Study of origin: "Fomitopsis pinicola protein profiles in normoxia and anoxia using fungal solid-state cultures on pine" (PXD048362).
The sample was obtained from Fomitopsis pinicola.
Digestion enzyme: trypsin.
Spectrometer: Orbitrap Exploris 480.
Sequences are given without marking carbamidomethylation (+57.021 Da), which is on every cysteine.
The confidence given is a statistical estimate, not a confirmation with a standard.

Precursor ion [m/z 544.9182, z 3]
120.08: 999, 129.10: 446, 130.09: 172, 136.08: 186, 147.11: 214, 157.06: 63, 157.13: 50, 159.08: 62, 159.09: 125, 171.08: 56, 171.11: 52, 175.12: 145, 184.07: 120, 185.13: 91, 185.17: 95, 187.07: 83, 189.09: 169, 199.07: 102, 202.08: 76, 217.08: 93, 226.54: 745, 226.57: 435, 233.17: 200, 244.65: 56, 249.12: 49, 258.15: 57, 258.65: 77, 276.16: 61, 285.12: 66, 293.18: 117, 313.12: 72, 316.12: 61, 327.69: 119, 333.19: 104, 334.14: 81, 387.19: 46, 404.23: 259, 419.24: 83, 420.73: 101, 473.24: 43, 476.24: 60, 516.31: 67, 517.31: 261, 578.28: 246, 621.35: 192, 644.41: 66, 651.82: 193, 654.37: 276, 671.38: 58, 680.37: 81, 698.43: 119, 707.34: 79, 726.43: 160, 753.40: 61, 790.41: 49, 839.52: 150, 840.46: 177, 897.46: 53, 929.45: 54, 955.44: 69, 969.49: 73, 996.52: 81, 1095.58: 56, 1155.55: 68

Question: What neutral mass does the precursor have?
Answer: Using (m/z − 1.00728) × 3, the mass is 1631.733 Da.

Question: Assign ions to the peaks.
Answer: 175.12 y1 +R, 333.19 y3 +GT, 404.23 y4 +A, 517.31 y5 +L, 654.37 y6 +H, 327.69 y6^2, 840.46 y7 +W, 420.73 y7^2, 969.49 y8 +E, 1155.55 y10 +GE, 578.28 y10^2, 651.82 y11^2 +F, 202.08 b3 +GGS, 476.24 y8-H2O^2, 707.34 y12-H2O^2, 184.07 b3-H2O, 313.12 b4-H2O, 316.12 int(GEE), 334.14 int(EFG), 120.08 immonium F, 159.09 immonium W

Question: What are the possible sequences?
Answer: GGSEFGEEWHLAGTR (prob. 0.99)

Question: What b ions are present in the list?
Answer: b3.